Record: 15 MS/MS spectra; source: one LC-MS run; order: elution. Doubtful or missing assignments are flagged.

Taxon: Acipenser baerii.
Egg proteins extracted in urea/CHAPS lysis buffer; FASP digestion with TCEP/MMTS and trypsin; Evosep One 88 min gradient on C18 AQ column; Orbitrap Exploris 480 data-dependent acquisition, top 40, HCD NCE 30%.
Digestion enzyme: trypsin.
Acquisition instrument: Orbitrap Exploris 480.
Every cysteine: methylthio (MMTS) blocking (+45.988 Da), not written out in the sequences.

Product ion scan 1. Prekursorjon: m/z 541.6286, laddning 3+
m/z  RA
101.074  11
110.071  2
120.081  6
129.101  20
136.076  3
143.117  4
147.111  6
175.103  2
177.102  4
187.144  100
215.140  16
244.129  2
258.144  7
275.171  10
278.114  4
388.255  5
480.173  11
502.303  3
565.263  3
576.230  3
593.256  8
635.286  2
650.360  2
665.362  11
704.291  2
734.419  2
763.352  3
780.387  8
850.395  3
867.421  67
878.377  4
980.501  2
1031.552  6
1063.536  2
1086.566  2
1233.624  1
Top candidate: KFADKPEAGAAFIQK at M+2
Est. probability: 90%
Other candidates: n/a
Protein match: 3-hydroxyacyl-CoA dehydrogenase (EOD39_14287, A0A444UGE2) | Residues: 76-90 | Observed mass: 1621.864 Da (M+2 peak)
Ion assignments: y1 at 147.111, y2 at 275.171, y3 at 388.255, y7 at 734.419, y10 at 1031.552, b11 at 1086.566, b12 at 1233.624, y1-H2O at 129.101, y2-NH3 at 258.144, imm. F at 120.081

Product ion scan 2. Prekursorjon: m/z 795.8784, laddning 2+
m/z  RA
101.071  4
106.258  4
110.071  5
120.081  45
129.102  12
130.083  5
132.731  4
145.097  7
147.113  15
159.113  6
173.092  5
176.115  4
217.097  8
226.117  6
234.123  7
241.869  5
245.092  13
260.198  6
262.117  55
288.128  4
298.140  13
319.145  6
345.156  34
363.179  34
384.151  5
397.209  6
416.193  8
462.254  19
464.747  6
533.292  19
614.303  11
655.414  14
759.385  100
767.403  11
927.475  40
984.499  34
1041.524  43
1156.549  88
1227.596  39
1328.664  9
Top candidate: FNTAN[Deamidated]GGPAPEAVTDK at M+1
Est. probability: 90%
Other candidates: n/a
Observed mass: 1589.742 Da (M+1 peak)
Ion assignments: y1 at 147.113, y4 at 462.254, y5 at 533.292, y7 at 759.385, y9 at 927.475, y10 at 984.499, y11 at 1041.524, y12 at 1156.549, y13 at 1227.596, y13²⁺ at 614.303, b2 at 262.117, y1-H2O at 129.102, b2-NH3 at 245.092, b3-H2O at 345.156, b4-H2O at 416.193, a2 at 234.123, internal-TA-CO at 145.097, internal-TA at 173.092, internal-GPA at 226.117, internal-APE at 298.140, internal-PEAV at 397.209, imm. F at 120.081

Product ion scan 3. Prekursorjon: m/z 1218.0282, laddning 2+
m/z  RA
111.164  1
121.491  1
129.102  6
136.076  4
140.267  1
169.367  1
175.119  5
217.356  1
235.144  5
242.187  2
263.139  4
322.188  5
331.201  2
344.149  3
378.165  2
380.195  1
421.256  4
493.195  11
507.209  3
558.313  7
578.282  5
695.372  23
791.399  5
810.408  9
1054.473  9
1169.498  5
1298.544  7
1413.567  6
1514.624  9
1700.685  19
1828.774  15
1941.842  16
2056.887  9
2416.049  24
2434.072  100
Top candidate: YVDDLKGETDEDEDDHHVFR at M+1
Est. probability: 99%
Other candidates: n/a
Observed mass: 2434.042 Da (M+1 peak)
Ion assignments: y1 at 175.119, y2 at 322.188, y3 at 421.256, y4 at 558.313, y5 at 695.372, y6 at 810.408, y8 at 1054.473, y9 at 1169.498, y10 at 1298.544, y11 at 1413.567, y12 at 1514.624, y14 at 1700.685, y15 at 1828.774, y16 at 1941.842, y17 at 2056.887, b2 at 263.139, b3 at 378.165, b4 at 493.195, b7 at 791.399, a2 at 235.144, internal-LK at 242.187, imm. Y at 136.076

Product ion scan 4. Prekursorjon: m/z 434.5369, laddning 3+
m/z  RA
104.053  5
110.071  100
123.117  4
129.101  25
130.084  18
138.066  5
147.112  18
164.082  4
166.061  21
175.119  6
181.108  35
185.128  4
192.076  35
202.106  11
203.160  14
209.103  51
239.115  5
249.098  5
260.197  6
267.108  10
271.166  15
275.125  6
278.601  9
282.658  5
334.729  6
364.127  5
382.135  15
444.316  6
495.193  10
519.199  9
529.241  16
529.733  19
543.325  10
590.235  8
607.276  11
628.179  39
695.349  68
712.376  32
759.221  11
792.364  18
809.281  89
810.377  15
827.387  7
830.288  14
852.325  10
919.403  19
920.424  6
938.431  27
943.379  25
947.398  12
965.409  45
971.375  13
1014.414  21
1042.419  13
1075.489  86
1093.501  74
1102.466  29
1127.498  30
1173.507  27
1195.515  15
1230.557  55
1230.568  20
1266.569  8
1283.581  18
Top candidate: AHHEDMVLALK with a calcium ion in place of two protons (+37.947 Da) (unlocalised)
Est. probability: 90%
Other candidates: n/a
Protein match: Vitellogenin-like (AOXY_G13922, A0AAD8G1Q3) | Residues: 472-482 | Observed mass: 1300.589 Da
Ion assignments: y1 at 147.112, y2 at 260.197, y4 at 444.316, y7 at 827.387, y9 at 1093.501, y10 at 1230.557, b2 at 209.103, b5 at 628.179, b6 at 759.221, b8 at 971.375, b9 at 1042.419, y1-H2O at 129.101, y1-NH3 at 130.084, y7-NH3 at 810.377, y8-H2O at 938.431, y9-H2O at 1075.489, y10-NH3²⁺ at 607.276, a2 at 181.108, a8 at 943.379, a9 at 1014.414, internal-LA at 185.128, internal-HE-CO at 239.115, internal-HE-H2O at 249.098, internal-HE at 267.108, internal-HH at 275.125, imm. M at 104.053, imm. H at 110.071

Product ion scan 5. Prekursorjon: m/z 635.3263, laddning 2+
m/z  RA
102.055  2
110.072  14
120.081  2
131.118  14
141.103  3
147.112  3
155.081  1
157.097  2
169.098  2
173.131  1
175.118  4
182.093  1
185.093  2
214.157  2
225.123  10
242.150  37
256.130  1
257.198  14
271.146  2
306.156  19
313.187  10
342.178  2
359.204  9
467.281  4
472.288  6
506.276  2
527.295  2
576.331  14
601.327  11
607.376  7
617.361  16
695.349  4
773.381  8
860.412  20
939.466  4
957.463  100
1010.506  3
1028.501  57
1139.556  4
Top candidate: QLAPEYEKAAK + a sodium ion in place of a proton (+21.982 Da) (site open)
Est. probability: 40%
Other candidates: n/a
Observed mass: 1268.638 Da
Ion assignments: y1 at 147.112, y7 at 860.412, y8 at 957.463, y9 at 1028.501, b2 at 242.150, b3 at 313.187, b2-NH3 at 225.123, a2 at 214.157, internal-AP-CO at 141.103, internal-AP at 169.098, imm. E at 102.055

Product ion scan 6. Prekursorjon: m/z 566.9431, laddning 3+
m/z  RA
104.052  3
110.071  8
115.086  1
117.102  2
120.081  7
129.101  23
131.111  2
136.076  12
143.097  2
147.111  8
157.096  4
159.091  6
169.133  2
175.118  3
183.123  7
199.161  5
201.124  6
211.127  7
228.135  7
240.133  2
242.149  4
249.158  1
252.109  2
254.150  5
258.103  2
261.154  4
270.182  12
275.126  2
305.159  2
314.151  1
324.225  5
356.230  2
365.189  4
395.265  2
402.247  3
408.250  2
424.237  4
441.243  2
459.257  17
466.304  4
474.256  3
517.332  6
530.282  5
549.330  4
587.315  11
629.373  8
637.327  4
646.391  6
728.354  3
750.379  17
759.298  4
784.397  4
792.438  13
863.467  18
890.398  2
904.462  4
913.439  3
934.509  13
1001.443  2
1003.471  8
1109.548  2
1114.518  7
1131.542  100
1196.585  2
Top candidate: LNHHPEWFNVYNK at M+1
Est. probability: 85%
Other candidates: n/a
Protein match: 4a-hydroxytetrahydrobiopterin dehydratase (PCBD2, A0AAD8FPH7) | Residues: 93-105 | Observed mass: 1697.807 Da (M+1 peak)
Ion assignments: y1 at 147.111, y2 at 261.154, y5 at 637.327, y6 at 784.397, y9 at 1196.585, b2 at 228.135, b3 at 365.189, b6 at 728.354, y1-H2O at 129.101, imm. H at 110.071, imm. F at 120.081, imm. Y at 136.076, imm. W at 159.091

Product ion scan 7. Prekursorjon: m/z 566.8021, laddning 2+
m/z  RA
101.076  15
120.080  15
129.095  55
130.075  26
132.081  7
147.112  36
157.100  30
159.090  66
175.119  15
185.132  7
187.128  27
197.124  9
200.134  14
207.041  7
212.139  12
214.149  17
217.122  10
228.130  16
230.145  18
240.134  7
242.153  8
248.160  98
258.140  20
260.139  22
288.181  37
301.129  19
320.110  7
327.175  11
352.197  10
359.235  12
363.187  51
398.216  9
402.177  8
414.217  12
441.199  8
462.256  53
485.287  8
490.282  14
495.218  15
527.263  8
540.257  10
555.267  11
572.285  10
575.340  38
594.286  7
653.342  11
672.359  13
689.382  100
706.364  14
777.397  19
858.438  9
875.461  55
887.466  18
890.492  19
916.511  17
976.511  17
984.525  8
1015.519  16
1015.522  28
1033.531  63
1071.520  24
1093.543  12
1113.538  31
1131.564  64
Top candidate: VGTWNIVDTK
Est. probability: 99%
Other candidates: n/a
Protein match: Fatty acid-binding protein, heart (EOD39_16569, A0A444V5K4) | Residues: 6-15 | Observed mass: 1131.590 Da
Ion assignments: y1 at 147.112, y2 at 248.160, y3 at 363.187, y4 at 462.256, y5 at 575.340, y6 at 689.382, y7 at 875.461, y8 at 976.511, y9 at 1033.531, b2 at 157.100, y6-NH3 at 672.359, y7-NH3 at 858.438, y9-H2O at 1015.522, b3-H2O at 240.134, b5-H2O at 540.257, b6-H2O at 653.342, internal-WN at 301.129, internal-TWN at 402.177, internal-WNI at 414.217, imm. W at 159.090

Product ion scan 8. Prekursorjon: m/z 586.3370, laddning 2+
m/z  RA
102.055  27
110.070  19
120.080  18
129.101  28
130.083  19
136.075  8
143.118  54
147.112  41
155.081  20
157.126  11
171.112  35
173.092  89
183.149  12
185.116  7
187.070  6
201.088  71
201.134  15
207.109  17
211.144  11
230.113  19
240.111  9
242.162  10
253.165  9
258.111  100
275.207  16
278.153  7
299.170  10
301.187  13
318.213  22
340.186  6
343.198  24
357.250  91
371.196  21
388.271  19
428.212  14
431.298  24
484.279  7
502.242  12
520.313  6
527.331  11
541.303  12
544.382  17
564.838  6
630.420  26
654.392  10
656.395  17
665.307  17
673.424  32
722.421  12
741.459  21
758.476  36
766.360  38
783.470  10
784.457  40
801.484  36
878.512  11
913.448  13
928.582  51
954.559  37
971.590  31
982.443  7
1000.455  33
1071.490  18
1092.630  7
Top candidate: AEGLQEILK[Carbamyl]K
Est. probability: 90%
Other candidates: n/a
Protein match: Vitellogenin (EOD39_12989, A0A662YPP2) | Residues: 680-689 | Observed mass: 1170.659 Da
Ion assignments: y1 at 147.112, y2 at 318.213, y3 at 431.298, y4 at 544.382, y5 at 673.424, y6 at 801.484, y8 at 971.590, b2 at 201.088, b3 at 258.111, b4 at 371.196, y1-H2O at 129.101, y2-NH3 at 301.187, y5-NH3 at 656.395, y6-H2O at 783.470, y6-NH3 at 784.457, y8-NH3 at 954.559, a2 at 173.092, a3 at 230.113, a4 at 343.198, internal-GL-CO at 143.118, internal-GL at 171.112, internal-EG at 187.070, internal-GLQ at 299.170, internal-EGLQ at 428.212, internal-LQEI at 484.279, imm. E at 102.055

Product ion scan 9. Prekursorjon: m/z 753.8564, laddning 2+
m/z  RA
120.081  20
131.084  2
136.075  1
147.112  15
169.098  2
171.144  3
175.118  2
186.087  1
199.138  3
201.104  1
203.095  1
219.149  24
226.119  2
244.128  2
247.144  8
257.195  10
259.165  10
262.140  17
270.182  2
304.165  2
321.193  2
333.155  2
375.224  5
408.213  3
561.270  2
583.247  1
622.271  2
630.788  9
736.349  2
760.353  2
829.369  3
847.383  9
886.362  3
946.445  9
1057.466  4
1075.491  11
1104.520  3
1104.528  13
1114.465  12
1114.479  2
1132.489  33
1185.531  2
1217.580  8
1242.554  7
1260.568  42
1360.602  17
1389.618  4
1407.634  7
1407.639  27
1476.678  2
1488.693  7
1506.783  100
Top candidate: VFGQEVSFSEIDK, carrying a sodium ion in place of a proton (+21.982 Da) at an undetermined site
Est. probability: 90%
Other candidates: n/a
Protein match: Vitellogenin (EOD39_12989, A0A662YPP2) | Residues: 729-741 | Observed mass: 1505.698 Da
Ion assignments: y1 at 147.112, y2 at 262.140, y3 at 375.224, y6 at 760.353, y7 at 847.383, y8 at 946.445, y9 at 1075.491, y11 at 1260.568, y11²⁺ at 630.788, y12 at 1407.639, b2 at 247.144, b3 at 304.165, b5 at 561.270, b10 at 1132.489, b12 at 1360.602, y2-H2O at 244.128, y7-H2O at 829.369, y10-H2O at 1185.531, y11-H2O at 1242.554, y11-NH3²⁺ at 622.271, y12-H2O at 1389.618, b10-H2O at 1114.479, a2 at 219.149, internal-GQ at 186.087, internal-FGQ at 333.155, imm. F at 120.081

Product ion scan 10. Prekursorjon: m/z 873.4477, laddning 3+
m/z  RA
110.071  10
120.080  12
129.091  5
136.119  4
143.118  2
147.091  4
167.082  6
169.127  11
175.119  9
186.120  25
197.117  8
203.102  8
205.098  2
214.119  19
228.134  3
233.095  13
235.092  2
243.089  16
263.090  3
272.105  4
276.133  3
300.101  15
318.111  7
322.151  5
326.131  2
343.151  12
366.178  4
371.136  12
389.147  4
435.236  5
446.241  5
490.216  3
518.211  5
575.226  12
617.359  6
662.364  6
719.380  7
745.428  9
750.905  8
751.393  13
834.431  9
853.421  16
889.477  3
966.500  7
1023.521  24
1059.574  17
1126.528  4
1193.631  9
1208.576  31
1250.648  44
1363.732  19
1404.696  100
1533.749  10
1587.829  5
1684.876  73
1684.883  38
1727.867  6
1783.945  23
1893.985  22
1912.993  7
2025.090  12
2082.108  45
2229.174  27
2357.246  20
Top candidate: EMGAFGLQVPSHLGGLGLTNTQYAR at M+1
Est. probability: 99%
Other candidates: n/a
Protein match: Very long-chain specific acyl-CoA dehydrogenase, mitochondrial (ACADVL, A0AAD8CLM6) | Residues: 142-166 | Observed mass: 2617.321 Da (M+1 peak)
Ion assignments: y1 at 175.119, y7 at 853.421, y8 at 966.500, y9 at 1023.521, y11 at 1193.631, y12 at 1250.648, y13 at 1363.732, y14²⁺ at 750.905, y15 at 1587.829, y16 at 1684.876, y17 at 1783.945, y19 at 2025.090, y20 at 2082.108, y21 at 2229.174, y23 at 2357.246, b3 at 318.111, b4 at 389.147, y16-NH3²⁺ at 834.431, y18-H2O at 1893.985, b3-H2O at 300.101, b4-H2O at 371.136, b5-H2O at 518.211, b6-H2O at 575.226, a2 at 233.095, internal-FG at 205.098, internal-QV at 228.134, internal-GAF at 276.133, internal-PSH at 322.151, internal-PSHL at 435.236, internal-FGLQ at 446.241, imm. H at 110.071, imm. F at 120.080

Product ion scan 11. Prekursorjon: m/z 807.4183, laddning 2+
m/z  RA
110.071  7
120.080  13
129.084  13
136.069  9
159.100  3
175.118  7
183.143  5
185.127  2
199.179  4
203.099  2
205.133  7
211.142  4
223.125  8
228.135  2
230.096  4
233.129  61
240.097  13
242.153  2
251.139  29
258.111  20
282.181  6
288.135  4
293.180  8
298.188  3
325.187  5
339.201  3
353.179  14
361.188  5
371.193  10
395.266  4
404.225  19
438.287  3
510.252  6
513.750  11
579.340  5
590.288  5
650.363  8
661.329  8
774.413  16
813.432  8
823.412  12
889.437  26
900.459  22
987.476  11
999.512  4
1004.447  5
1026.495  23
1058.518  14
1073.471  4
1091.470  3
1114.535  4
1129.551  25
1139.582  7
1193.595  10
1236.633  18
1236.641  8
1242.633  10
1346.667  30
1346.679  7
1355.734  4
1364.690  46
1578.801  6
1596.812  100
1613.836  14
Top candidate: EQLIAAYSNLFESK at M+1
Est. probability: 85%
Other candidates: n/a
Protein match: Peptidyl-prolyl cis-trans isomerase FKBP3 (EOD39_18739, A0A444V041) | Residues: 56-69 | Observed mass: 1612.822 Da (M+1 peak)
Ion assignments: y4 at 510.252, y8 at 987.476, y9 at 1058.518, y10 at 1129.551, y11 at 1242.633, y12 at 1355.734, b2 at 258.111, b3 at 371.193, b2-H2O at 240.097, b3-H2O at 353.179, imm. F at 120.080

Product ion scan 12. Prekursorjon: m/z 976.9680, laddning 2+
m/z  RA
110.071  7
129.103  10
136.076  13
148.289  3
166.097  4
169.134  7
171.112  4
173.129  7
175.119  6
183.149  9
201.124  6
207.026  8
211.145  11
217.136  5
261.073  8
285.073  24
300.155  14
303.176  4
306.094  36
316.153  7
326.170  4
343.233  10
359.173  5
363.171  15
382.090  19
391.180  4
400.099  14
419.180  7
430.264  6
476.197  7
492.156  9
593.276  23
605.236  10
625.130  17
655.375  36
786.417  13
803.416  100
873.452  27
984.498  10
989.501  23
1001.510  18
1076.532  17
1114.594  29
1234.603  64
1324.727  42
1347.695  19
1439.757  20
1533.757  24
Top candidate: CGVIGEIGTSWPITESEK at M+1
Est. probability: 90%
Other candidates: n/a
Observed mass: 1951.921 Da (M+1 peak)
Ion assignments: y5 at 593.276, y7 at 803.416, y8 at 989.501, y9 at 1076.532, y11 at 1234.603, y12 at 1347.695, y14 at 1533.757, y16²⁺ at 873.452, b2 at 207.026, b3 at 306.094, b4 at 419.180, b5 at 476.197, b6 at 605.236, y1-H2O at 129.103, internal-IG at 171.112, internal-PI-CO at 183.149, internal-PI at 211.145, internal-IGE at 300.155

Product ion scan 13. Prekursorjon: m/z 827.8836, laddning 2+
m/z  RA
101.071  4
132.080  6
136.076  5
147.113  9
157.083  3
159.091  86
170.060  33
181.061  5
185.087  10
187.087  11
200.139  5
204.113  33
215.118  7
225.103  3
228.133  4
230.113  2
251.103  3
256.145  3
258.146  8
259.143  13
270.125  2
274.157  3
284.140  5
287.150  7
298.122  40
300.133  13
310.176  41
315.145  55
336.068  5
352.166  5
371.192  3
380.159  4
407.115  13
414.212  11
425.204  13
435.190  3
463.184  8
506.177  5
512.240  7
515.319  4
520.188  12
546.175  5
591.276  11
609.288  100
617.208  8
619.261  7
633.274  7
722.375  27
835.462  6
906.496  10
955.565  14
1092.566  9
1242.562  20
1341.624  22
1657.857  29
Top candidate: WQVCADAILPSN[Deamidated]YK
Est. probability: 99%
Other candidates: n/a
Protein match: Vitellogenin (EOD39_13742, A0A662YPA3) | Residues: 1105-1118 | Observed mass: 1653.753 Da
Ion assignments: y1 at 147.113, y2 at 310.176, y3 at 425.204, y4 at 512.240, y5 at 609.288, y6 at 722.375, y7 at 835.462, y8 at 906.496, y10 at 1092.566, b2 at 315.145, b3 at 414.212, y5-H2O at 591.276, b2-NH3 at 298.122, a2 at 287.150, internal-QV-CO at 200.139, internal-QV at 228.133, internal-CAD at 336.068, internal-ADAI at 371.192, internal-PSN[Deamidated]Y at 463.184, imm. Q at 101.071, imm. Y at 136.076, imm. W at 159.091

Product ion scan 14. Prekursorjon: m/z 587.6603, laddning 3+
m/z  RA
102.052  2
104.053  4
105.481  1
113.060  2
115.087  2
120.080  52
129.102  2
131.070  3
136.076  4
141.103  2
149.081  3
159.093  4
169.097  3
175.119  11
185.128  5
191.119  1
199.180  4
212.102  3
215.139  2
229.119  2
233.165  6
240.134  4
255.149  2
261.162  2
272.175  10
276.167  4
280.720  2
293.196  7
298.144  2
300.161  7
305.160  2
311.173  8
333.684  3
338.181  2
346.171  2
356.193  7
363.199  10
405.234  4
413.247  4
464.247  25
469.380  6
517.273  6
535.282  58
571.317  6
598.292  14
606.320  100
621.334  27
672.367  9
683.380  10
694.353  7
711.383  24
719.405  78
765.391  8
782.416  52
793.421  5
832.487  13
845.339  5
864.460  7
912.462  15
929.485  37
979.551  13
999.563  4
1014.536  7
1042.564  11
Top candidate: NPSK[Carbamyl]QIAFILAATSTR
Est. probability: 35%
Other candidates: n/a
Observed mass: 1759.959 Da
Ion assignments: y1 at 175.119, y2 at 276.167, y3 at 363.199, y4 at 464.247, y5 at 535.282, y6 at 606.320, y7 at 719.405, y8 at 832.487, y9 at 979.551, b2 at 212.102, b5 at 598.292, b6 at 711.383, b6²⁺ at 356.193, b7 at 782.416, b8 at 929.485, b9 at 1042.564, y3-NH3 at 346.171, y5-H2O at 517.273, b6-NH3 at 694.353, b7-NH3 at 765.391, b8-NH3 at 912.462, a6 at 683.380, internal-IA at 185.128, internal-FI-CO at 233.165, internal-FI at 261.162, internal-K[Carbamyl]QI at 413.247, imm. F at 120.080

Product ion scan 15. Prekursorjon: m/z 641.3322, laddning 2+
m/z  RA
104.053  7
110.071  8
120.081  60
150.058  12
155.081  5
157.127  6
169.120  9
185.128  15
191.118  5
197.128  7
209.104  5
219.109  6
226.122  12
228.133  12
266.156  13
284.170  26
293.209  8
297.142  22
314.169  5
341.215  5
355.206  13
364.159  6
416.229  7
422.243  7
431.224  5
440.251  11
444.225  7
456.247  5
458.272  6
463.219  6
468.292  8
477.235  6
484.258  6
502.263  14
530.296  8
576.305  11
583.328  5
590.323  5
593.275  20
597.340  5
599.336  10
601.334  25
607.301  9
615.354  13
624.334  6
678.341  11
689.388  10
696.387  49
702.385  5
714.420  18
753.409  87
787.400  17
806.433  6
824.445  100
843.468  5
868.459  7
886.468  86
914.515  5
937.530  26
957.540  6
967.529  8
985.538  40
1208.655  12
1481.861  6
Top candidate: ILAEYVPGAAFM
Est. probability: 80%
Other candidates: n/a
Observed mass: 1280.650 Da
Ion assignments: y1 at 150.058, y6 at 593.275, b5 at 590.323, b6 at 689.388, b8 at 843.468, b9 at 914.515, b10 at 985.538, b10-H2O at 967.529, a10 at 957.540, imm. M at 104.053, imm. F at 120.081